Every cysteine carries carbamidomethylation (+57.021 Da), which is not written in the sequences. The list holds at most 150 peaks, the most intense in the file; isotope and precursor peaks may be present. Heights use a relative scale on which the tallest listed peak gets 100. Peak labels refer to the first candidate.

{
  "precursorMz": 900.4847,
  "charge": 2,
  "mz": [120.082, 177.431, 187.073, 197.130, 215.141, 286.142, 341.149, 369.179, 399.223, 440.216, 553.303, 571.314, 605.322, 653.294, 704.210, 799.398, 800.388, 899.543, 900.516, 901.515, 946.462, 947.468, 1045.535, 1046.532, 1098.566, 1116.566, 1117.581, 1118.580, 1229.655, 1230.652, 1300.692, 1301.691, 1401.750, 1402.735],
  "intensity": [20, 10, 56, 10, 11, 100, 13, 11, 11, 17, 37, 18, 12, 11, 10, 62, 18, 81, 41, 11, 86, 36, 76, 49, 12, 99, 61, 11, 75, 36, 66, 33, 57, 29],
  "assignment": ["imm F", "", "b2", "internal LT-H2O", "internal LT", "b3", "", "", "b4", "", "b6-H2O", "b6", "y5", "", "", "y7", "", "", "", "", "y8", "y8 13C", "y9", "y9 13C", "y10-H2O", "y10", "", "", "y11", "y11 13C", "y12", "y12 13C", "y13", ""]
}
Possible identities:
- GEVLTALAVFGHDETLK, 0.99
Modifications: none | Calculated monoisotopic mass: 1798.9465 Da | Precursor error: +4.6 ppm | Order not fixed by the main ion series: G1-E2, G11-H12, D13-K17

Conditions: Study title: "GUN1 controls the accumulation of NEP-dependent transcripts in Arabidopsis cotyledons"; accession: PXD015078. The analysed material came from Arabidopsis thaliana. Conditions of this sample: strain: Col-0; genotype: wild type; material: seedlings (cotyledons); treatment: lincomycin; time: 6 days after sowing; extract: soluble protein fraction. The peptides result from digestion with trypsin. The instrument was Q Exactive.